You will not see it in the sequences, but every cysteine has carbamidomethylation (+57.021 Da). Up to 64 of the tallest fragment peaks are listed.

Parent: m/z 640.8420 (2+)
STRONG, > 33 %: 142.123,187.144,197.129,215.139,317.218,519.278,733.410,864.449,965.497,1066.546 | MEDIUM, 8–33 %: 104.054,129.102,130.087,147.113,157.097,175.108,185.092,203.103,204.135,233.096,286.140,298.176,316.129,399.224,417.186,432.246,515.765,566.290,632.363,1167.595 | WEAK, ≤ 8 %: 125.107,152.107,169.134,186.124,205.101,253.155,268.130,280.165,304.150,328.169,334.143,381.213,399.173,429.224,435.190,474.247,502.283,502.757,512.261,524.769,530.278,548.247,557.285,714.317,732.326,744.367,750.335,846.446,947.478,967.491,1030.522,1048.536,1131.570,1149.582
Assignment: ITTTMTLSDLGK (99%)
Elemental formula: C54H97N13O20S; Precursor error: +0.1 ppm; Share of listed intensity explained: 79%; Cleavages seen: 11 of 11; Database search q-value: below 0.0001; Order taken from the database: none
Annotation: 104.054 Imm-M; 129.102 y(1)-H2O; 130.087 y(1)-NH3; 147.113 y(1); 175.108 internal-TT-CO; 185.092 internal-TT-H2O; 186.124 y(2)-H2O; 187.144 a(2); 197.129 b(2)-H2O; 203.103 internal-TT; 204.135 y(2); 205.101 internal-TM-CO; 215.139 b(2); 233.096 internal-TM; 286.140 internal-DLG; 298.176 b(3)-H2O; 304.150 internal-TTT; 317.218 y(3); 334.143 internal-TTM; 399.224 b(4)-H2O; 432.246 y(4); 435.190 internal-TTTM; 474.247 y(9)-H2O++; 519.278 y(5); 524.769 y(10)-H2O++; 632.363 y(6); 733.410 y(7); 846.446 y(8)-H2O; 864.449 y(8); 965.497 y(9); 1048.536 y(10)-H2O; 1066.546 y(10); 1149.582 y(11)-H2O; 1167.595 y(11)

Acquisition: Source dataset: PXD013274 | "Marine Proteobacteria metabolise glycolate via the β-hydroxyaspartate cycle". The sample derives from Paracoccus denitrificans PD1222. Sample conditions: strain: PD1222; material: cells; time: mid-exponential phase; extract: SDS lysate, tryptic peptides (SP3). Digestion protease: trypsin. Measurements were performed with Q Exactive as the instrument.